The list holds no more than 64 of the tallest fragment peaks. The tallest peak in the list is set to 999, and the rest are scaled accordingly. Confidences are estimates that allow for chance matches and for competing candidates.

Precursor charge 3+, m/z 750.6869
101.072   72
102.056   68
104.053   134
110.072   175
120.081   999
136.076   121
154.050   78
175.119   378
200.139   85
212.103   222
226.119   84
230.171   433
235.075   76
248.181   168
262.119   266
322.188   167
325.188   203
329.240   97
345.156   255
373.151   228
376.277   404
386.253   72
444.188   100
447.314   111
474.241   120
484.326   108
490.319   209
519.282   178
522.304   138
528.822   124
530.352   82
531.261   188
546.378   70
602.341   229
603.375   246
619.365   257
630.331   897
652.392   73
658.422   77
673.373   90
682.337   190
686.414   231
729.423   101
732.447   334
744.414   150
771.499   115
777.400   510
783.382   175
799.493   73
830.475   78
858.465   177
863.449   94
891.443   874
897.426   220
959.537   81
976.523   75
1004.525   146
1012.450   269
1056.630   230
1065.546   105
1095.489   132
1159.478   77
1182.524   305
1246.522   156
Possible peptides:
1) (tmt)-EDGVFNISM(ox)DNTC(cam)SLFR 0.99
Calculated monoisotopic mass: 2249.0296 Da; Error: +4.1 ppm; Backbone bonds with an ion: 13 of 16; Protein: GMP synthase [glutamine-hydrolyzing] (Gmps, Q4V7C6); Residues: 125-141; Organism: Rattus norvegicus; Observed mass: 2249.039 Da; Order taken from the database: E1-D2, S8-M9, S14-L15
Peaks accounted for:
m/z 175.119: y1
m/z 322.188: y2
m/z 522.304: y4
m/z 682.337: y5
m/z 783.382: y6
m/z 897.426: y7
m/z 1012.450: y8
m/z 1246.522: y10
m/z 474.241: b2
m/z 531.261: b3
m/z 630.331: b4
m/z 777.400: b5
m/z 891.443: b6
m/z 1004.525: b7
m/z 1095.489: y9-CH4SO
m/z 1182.524: y10-CH4SO
m/z 863.449: a6
m/z 235.075: internal SM(ox)
m/z 262.119: internal FN
m/z 102.056: imm E
m/z 104.053: imm M
m/z 120.081: imm F
m/z 230.171: whole tag

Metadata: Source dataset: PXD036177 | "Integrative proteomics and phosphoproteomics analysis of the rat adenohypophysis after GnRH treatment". In terms of species, the sample is from Rattus norvegicus. Recorded for this sample: material: adenohypophysis; multiplexed conditions: negative control and GnRH (gonadorelin) treated. The protein sample was treated with trypsin for digestion. Spectra from Q Exactive HF, fragmentation method HCD.